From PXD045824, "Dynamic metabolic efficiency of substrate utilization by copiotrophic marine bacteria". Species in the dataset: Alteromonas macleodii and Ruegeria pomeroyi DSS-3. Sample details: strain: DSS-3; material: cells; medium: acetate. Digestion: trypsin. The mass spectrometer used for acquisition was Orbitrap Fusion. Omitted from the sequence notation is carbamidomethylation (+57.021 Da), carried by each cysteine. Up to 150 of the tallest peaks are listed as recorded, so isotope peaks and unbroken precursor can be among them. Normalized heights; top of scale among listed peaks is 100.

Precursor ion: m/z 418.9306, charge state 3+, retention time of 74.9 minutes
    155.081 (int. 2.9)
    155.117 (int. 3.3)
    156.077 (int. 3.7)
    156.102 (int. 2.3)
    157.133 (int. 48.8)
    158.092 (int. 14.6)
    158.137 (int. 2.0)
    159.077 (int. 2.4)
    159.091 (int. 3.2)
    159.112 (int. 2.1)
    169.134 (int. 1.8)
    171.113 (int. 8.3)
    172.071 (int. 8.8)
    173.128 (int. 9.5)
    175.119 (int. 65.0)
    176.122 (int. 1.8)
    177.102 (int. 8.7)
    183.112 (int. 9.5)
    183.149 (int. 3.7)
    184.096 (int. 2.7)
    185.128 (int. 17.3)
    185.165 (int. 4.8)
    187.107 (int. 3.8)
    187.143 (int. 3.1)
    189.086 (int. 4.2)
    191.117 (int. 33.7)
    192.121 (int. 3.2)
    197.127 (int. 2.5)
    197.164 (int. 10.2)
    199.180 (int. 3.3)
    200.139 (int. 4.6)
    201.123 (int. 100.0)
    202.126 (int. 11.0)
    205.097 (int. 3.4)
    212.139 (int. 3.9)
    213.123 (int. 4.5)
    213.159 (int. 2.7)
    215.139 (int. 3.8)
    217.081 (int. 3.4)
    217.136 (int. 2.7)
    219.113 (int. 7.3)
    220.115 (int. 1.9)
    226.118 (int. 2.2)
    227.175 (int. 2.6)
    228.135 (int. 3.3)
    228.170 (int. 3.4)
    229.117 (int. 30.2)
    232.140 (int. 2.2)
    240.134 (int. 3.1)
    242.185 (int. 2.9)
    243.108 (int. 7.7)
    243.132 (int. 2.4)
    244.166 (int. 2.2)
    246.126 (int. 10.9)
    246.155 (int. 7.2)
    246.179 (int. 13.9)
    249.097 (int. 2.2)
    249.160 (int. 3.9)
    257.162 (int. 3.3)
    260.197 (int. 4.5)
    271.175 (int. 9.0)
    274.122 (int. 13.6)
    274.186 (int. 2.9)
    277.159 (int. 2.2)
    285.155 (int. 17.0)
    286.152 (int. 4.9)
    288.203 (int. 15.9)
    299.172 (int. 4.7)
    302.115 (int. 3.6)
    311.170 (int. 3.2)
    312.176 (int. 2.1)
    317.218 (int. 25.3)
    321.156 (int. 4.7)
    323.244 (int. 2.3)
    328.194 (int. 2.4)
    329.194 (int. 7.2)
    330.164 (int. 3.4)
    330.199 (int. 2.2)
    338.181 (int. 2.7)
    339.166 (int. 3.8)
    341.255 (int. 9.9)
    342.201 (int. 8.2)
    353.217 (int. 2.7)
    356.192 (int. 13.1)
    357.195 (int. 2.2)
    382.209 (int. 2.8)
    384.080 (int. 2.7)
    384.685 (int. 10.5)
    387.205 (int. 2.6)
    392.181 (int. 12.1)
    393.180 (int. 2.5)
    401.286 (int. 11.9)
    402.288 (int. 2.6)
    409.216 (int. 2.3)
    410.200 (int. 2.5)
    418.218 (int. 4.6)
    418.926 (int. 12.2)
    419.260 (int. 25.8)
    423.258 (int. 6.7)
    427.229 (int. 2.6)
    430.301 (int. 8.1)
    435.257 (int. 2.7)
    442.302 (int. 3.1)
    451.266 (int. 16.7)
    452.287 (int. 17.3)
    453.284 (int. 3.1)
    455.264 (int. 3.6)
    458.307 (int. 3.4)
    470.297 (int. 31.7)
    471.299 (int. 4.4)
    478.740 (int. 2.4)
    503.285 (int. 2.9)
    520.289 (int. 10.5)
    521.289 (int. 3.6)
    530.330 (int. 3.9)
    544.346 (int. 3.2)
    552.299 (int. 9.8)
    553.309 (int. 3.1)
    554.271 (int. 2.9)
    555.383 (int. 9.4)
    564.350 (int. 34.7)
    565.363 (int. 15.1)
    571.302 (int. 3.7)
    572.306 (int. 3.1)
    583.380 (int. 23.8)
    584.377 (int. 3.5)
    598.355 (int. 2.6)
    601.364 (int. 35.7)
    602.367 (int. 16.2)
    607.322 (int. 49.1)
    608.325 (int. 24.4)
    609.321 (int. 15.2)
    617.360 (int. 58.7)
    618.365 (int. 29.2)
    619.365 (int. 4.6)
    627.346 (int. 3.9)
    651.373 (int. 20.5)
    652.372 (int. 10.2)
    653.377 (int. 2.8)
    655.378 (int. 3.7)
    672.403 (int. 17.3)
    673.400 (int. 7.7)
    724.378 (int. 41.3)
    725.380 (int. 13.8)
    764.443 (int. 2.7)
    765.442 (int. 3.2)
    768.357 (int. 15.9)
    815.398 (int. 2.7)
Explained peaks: 246.179: y2, 317.218: y3, 159.112: y3²⁺, 430.301: y4, 544.346: y5, 601.364: y6, 672.403: y7, 242.185: b2, 341.255: b3, 470.297: b4, 583.380: b5, 228.170: y2-H2O, 655.378: y7-NH3, 328.194: y7-NH3²⁺, 323.244: b3-H2O, 452.287: b4-H2O, 565.363: b5-H2O, 442.302: a4, 555.383: a5, 471.299: b4 isotope, 602.367: y6 isotope, 673.400: y7 isotope
Best match: KLVEIAGNIAVK
Estimated confidence: 99%
Modifications: none | Theoretical neutral mass: 1253.7707 Da | Precursor mass error: -0.6 ppm | Bonds covered: 9 of 11 | From protein: Probable transaldolase (tal, Q5LNS5) | Measured neutral mass: 1253.770 Da